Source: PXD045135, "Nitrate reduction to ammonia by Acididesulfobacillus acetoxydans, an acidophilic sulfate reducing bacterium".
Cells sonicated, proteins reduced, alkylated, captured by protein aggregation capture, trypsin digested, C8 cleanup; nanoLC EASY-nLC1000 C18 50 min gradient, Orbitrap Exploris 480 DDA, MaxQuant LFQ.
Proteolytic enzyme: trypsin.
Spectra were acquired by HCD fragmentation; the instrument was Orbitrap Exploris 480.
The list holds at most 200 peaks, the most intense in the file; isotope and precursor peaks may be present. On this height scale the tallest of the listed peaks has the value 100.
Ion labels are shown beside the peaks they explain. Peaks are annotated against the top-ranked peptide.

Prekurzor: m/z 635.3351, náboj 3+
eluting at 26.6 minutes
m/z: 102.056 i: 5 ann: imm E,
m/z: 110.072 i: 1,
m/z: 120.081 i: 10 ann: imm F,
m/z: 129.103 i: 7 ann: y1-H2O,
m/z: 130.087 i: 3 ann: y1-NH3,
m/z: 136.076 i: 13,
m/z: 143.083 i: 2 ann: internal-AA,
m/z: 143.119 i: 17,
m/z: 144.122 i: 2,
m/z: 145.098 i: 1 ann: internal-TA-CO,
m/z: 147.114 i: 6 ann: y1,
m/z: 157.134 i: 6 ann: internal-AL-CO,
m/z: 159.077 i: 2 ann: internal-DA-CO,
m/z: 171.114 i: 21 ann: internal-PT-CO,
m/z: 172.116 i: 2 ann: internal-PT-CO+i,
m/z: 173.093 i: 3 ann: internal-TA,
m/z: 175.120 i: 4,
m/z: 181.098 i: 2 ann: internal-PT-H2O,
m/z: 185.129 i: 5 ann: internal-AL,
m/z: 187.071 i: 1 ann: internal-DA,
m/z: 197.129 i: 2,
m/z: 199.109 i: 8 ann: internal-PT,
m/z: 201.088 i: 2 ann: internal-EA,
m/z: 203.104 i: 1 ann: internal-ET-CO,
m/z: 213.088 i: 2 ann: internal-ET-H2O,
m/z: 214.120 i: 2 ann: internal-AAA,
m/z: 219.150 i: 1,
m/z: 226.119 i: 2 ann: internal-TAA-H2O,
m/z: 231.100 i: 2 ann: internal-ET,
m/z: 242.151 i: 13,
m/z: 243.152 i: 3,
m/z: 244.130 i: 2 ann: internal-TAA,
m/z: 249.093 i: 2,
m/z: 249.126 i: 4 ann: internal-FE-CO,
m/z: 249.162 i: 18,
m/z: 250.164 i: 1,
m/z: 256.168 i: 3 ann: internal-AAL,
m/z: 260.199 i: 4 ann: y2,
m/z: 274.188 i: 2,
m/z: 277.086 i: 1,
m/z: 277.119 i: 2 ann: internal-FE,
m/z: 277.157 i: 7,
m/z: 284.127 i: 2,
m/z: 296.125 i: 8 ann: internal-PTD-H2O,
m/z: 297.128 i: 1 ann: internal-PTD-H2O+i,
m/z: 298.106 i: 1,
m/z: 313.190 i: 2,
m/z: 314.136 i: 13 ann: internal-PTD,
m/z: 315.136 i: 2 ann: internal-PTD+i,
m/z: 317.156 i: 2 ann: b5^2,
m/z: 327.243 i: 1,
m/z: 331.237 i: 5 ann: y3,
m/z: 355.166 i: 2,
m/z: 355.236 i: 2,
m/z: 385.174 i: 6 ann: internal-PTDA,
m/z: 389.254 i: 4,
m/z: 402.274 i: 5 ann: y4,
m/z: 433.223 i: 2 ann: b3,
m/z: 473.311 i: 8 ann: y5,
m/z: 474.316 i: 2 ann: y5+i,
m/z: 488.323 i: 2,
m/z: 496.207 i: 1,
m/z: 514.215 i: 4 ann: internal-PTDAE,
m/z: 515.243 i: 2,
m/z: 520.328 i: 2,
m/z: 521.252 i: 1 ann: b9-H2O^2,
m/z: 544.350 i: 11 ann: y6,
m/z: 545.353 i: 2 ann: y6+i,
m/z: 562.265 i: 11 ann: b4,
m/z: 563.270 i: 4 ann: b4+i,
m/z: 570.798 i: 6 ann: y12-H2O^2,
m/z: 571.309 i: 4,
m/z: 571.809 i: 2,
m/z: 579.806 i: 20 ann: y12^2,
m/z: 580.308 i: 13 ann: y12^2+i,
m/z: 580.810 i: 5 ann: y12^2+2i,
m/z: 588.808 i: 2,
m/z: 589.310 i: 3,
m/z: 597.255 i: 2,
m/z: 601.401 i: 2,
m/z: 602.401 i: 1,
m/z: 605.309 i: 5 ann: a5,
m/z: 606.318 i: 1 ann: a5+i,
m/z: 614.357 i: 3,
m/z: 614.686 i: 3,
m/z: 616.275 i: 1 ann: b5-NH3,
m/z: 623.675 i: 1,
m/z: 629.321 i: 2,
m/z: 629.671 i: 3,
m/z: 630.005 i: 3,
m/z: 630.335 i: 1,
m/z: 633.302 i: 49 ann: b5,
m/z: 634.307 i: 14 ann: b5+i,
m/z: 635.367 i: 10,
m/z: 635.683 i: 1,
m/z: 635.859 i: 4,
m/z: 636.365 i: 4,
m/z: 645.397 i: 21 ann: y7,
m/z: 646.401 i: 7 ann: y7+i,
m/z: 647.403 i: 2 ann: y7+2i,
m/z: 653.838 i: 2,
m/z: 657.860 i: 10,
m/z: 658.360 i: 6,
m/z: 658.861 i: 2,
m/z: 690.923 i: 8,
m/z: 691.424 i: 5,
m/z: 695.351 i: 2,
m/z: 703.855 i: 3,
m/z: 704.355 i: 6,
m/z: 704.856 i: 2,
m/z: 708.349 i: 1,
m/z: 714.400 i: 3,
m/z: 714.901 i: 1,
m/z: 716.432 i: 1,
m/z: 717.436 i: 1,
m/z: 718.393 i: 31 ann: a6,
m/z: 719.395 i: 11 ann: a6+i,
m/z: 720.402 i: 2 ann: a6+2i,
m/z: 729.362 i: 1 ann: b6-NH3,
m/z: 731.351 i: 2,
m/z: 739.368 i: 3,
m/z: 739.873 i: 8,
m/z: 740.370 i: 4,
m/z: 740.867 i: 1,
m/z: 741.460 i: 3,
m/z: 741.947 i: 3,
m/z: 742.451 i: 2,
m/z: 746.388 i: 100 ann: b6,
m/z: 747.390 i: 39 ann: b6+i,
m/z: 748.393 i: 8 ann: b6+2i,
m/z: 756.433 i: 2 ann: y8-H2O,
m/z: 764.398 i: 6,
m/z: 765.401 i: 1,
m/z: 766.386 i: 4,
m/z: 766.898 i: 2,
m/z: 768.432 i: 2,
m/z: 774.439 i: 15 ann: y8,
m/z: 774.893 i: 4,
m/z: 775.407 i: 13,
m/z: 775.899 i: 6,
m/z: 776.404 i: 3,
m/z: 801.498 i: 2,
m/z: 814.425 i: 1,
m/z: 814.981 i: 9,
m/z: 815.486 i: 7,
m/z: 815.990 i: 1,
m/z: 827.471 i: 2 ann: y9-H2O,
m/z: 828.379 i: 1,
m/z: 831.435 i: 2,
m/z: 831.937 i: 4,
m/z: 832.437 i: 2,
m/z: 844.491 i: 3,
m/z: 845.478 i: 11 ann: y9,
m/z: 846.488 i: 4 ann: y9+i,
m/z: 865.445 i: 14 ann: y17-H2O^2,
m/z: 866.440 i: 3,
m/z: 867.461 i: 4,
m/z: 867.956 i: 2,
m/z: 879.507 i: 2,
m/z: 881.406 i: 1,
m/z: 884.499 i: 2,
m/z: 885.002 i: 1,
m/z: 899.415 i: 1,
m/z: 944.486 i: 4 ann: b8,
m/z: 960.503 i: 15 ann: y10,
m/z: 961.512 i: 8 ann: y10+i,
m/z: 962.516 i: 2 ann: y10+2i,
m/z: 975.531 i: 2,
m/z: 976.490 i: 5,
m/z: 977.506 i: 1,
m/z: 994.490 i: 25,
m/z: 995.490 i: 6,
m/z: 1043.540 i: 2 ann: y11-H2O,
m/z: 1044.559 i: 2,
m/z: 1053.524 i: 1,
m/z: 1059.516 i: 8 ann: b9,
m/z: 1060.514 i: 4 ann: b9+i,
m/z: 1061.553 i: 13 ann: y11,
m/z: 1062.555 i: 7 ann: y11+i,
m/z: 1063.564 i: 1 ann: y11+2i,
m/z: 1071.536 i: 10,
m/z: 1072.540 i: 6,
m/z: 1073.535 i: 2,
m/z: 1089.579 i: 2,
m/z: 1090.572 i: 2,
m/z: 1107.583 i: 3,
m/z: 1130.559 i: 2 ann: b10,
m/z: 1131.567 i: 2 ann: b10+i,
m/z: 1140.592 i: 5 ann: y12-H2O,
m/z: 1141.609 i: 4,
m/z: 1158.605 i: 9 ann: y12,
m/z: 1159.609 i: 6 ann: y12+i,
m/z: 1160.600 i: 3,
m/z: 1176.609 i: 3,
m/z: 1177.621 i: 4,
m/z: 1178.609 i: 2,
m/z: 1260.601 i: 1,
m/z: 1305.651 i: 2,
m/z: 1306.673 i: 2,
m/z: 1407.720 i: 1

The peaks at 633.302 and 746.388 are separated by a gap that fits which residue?
The residue mass of leucine or isoleucine (L/I) is 113.084, which matches the gap of 113.086.

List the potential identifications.
RFEEALPTDAETAAAALK (high, 99%)

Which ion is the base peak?
The peak at m/z 746.388 is the ion b6, which here means the first 6 residues (RFEEAL), charge 1+.